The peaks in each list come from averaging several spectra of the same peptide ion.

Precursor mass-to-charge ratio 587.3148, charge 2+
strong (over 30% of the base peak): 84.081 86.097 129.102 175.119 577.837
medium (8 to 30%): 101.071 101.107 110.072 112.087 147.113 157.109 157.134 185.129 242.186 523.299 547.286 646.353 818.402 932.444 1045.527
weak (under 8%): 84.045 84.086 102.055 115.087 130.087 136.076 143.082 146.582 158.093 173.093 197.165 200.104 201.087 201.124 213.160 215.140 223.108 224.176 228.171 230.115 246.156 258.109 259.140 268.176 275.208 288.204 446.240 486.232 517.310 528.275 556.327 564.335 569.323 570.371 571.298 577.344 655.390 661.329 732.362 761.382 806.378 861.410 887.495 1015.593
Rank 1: KLNGDVAATER
Estimated confidence: 0.99
Molecular formula: C48H84N16O18 | Protein's organism: Escherichia coli
Annotation: 84.081 -> immonium K-NH3; 175.119 -> y1; 86.097 -> immonium L/I; 932.444 -> y9; 1045.527 -> y10; 112.087 -> immonium R-NH3; 157.109 -> y1-H2O; 646.353 -> y6; 818.402 -> y8; 242.186 -> b2; 101.107 -> a1; 547.286 -> y5; 158.093 -> y1-NH3; 84.045 -> immonium E-H2O; 102.055 -> immonium E; 224.176 -> b2-H2O; 528.275 -> b5; 761.382 -> y7

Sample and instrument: In terms of species, the sample is from Escherichia coli. Fragmentation: HCD.